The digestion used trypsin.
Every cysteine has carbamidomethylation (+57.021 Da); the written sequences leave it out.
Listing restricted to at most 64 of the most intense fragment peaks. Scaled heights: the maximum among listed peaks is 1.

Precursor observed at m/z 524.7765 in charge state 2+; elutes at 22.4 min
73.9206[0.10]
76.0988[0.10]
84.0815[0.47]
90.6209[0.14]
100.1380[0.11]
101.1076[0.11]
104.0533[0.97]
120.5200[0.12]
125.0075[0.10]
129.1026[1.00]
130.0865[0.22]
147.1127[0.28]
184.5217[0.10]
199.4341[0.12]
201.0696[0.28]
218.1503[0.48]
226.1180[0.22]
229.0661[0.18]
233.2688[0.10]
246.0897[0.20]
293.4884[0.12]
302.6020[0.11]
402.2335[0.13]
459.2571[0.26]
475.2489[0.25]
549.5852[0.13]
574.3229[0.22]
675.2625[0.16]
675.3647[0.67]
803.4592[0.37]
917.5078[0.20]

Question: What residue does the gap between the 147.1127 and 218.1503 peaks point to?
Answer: A residue mass of 71.0371, that of alanine (A), matches the observed gap of 71.0376.

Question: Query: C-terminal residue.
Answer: Residue: lysine (K).

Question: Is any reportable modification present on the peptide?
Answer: The answer is no.

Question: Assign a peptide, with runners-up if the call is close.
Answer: MNKTVQEAK - 99%

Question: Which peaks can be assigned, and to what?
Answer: immonium K-NH3 (84.08); immonium K (101.11); immonium M (104.05); y1-H2O (129.10); y1-NH3 (130.09); y1 (147.11); y2 (218.15); b2-NH3 (229.07); b2 (246.09); y7++ (402.23); y8++ (459.26); y4 (475.25); y5 (574.32); y6 (675.36); y7 (803.46); y8 (917.51)

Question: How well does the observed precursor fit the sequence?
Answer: The error is +0.2 ppm relative to the theoretical m/z of 524.7764.

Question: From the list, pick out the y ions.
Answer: y1, y2, y4, y5, y6, y7 and y8.

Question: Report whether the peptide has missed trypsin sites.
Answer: Cleavage did not occur after K3; the total is 1.